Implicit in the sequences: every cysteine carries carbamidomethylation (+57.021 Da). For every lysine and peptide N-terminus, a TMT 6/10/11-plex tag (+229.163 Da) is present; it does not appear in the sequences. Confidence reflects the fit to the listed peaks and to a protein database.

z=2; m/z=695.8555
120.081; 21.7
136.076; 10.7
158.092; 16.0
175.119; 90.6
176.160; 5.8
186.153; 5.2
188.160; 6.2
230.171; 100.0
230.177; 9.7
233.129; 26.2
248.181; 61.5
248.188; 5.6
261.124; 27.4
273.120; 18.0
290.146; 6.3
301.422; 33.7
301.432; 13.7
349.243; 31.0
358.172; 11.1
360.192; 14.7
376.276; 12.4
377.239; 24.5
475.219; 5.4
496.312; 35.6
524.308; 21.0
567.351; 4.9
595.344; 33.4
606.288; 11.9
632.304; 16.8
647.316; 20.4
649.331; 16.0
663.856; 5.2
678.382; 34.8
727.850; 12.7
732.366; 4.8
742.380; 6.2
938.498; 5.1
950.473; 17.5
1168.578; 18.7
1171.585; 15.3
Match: FFAM(ox)PYVDR
Confidence: 99%
Molecular formula: C63[13C]4H96N13[15N]O16S
Precursor error: +0.8 ppm
Bonds covered: 6 of 8
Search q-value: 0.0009
Protein match: Large ribosomal subunit protein uL29m (Mrpl47, Q8K2Y7)
Species: Mus musculus
Order not fixed by the main ion series: P5-V7
Ions assigned:
mz,ion
120.081,immonium F
136.076,immonium Y
158.092,y1-NH3
175.119,y1
230.171,tag ion
233.129,int PY-CO
261.124,int PY
273.120,y2-NH3
290.146,y2
349.243,a1
360.192,int PYV
377.239,b1
475.219,int PYVD
496.312,a2
524.308,b2
567.351,a3
595.344,b3
632.304,y5-NH3
649.331,y5
663.856,p-CH4SO^2
678.382,b4-CH4SO
732.366,y6-CH4SO
742.380,b4
938.498,b6-CH4SO
950.473,y8-CH4SO

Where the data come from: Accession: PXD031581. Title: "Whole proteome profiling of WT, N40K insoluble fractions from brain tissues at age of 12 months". Sample species: Mus musculus. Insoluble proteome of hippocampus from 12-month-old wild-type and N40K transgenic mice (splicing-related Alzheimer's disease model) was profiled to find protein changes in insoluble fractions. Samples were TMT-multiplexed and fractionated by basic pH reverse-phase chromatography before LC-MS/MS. Hippocampus extracted with RIPA; insoluble pellet in 8 M urea/2% SDS, in-gel digestion, TMT labeling, basic pH RP-HPLC into 80 fractions, 2.5 h C18 nanoLC gradient, Q Exactive HF data-dependent MS/MS. Experimental condition: run type: fraction series; material: hippocampus; time: 12 months of age; extract: RIPA-insoluble fraction (8 M urea, 2% SDS); tmt mix: wild type and N40K transgenic; fraction: 36. The peptides come from proteins digested with trypsin. The spectra come from Q Exactive HF, and fragmentation was by HCD.